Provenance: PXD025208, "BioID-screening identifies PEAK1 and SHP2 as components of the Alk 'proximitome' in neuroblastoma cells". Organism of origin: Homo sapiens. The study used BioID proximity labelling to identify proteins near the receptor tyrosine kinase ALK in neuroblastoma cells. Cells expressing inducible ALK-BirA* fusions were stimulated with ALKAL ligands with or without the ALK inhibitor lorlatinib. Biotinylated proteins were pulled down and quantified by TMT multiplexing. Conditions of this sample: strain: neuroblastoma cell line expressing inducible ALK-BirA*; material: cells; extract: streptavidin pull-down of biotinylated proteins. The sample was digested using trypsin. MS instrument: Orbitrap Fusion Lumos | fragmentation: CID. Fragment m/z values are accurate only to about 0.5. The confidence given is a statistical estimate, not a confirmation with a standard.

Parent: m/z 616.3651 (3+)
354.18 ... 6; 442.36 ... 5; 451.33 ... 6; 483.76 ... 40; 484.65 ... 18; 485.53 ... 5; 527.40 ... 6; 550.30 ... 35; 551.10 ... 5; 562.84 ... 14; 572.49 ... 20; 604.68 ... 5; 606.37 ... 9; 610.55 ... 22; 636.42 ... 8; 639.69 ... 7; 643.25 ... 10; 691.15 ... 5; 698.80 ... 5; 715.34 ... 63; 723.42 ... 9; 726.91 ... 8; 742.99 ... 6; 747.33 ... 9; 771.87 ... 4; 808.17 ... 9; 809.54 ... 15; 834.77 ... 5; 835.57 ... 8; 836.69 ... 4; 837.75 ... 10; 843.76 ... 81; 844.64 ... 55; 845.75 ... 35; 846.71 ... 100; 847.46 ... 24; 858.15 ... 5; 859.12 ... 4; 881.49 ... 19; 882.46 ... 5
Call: [TMTpro]-NK[TMTpro]DSASGQK[TMTpro]
Match confidence: 0.99
Precursor error: +0.2 ppm; Intensity explained: 29%; Bond coverage: 6 of 8; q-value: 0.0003; Protein's organism: Homo sapiens; Neutral mass: 1846.073 Da; Order not shown by the fragments: K2-D3, G7-Q8
Labelled peaks: y(1) 451.33, b(3)^2+ 483.76, b(4)^2+ 527.40, b(5)^2+ 562.84, b(6)^2+ 606.37, precursor-H2O^3+ 610.55, y(3) 636.42, b(8)^2+ 698.80, y(8)^2+ 715.34, y(4) 723.42, y(6) 881.49, y(6) M+1 882.46